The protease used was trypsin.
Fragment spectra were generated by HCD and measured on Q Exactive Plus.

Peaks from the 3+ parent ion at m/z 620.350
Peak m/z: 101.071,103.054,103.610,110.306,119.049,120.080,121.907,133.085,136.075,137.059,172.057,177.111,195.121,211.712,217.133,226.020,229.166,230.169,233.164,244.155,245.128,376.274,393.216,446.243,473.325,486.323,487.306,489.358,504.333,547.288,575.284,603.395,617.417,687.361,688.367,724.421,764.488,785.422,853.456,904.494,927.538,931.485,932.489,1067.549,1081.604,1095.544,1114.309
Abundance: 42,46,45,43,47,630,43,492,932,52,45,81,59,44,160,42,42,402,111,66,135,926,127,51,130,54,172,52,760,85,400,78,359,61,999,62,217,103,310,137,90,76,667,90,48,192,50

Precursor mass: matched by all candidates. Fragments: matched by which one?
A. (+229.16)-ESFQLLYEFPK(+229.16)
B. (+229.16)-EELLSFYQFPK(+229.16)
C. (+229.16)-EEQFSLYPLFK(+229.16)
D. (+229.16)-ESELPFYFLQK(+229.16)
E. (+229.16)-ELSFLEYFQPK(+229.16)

D, i.e. (+229.16)-ESELPFYFLQK(+229.16).

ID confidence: 99%
Annotation: 376.274 is y1, 504.333 is y2, 617.417 is y3, 764.488 is y4, 927.538 is y5, 446.243 is b2, 575.284 is b3, 688.367 is b4, 785.422 is b5, 932.489 is b6, 1095.544 is b7, 486.323 is y2-18, 487.306 is y2-17, 244.155 is y2-17^2, 547.288 is a3, 904.494 is a6, 217.133 is int(PF-28), 245.128 is int(PF), 101.071 is immonium Q, 120.080 is immonium F, 136.075 is immonium Y, 230.169 is cleaved tag